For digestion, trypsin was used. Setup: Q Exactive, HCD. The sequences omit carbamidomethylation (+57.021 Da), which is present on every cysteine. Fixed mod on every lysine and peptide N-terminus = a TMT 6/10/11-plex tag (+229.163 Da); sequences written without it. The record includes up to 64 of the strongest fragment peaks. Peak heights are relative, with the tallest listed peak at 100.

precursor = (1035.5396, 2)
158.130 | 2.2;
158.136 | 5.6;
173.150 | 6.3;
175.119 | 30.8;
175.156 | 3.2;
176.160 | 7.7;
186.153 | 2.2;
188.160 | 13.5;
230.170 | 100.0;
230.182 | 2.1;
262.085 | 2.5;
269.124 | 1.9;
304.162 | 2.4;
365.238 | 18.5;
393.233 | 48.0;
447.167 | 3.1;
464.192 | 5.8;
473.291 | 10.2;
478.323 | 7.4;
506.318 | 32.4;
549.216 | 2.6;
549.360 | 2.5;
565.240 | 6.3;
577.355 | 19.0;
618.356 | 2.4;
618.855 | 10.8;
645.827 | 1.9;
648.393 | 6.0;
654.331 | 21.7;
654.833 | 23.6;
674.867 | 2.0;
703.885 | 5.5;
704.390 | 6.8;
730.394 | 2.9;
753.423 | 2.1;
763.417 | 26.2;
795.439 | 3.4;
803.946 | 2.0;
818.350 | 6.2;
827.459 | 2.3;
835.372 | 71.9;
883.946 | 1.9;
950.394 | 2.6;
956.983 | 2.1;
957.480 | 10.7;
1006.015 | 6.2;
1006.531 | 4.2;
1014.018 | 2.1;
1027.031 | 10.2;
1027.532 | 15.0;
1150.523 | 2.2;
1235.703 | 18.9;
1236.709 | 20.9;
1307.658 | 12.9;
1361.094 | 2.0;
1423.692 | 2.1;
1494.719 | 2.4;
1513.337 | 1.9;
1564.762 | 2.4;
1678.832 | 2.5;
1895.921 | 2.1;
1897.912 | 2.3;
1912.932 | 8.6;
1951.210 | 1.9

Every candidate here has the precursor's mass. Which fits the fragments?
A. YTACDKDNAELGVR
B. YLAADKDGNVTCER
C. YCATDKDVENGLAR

YLAADKDGNVTCER, option B.

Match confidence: 0.99
Annotated peaks: 175.119 is y1 | 304.162 is y2 | 464.192 is y3 | 565.240 is y4 | 835.372 is y7 | 950.394 is y8 | 1307.658 is y9 | 654.331 is y9++ | 1564.762 is y12 | 393.233 is b1 | 506.318 is b2 | 577.355 is b3 | 648.393 is b4 | 763.417 is b5 | 1235.703 is b7 | 618.356 is b7++ | 703.885 is b9++ | 753.423 is b10++ | 803.946 is b11++ | 447.167 is y3-NH3 | 818.350 is y7-NH3 | 795.439 is b11-NH3++ | 365.238 is a1 | 478.323 is a2 | 549.360 is a3 | 1027.031 is parent-NH3++ | 262.085 is TC internal | 473.291 is DK internal | 230.170 is intact tag | 654.833 is y9++ isotope | 704.390 is b9++ isotope | 1027.532 is parent-NH3++ isotope | 1236.709 is b7 isotope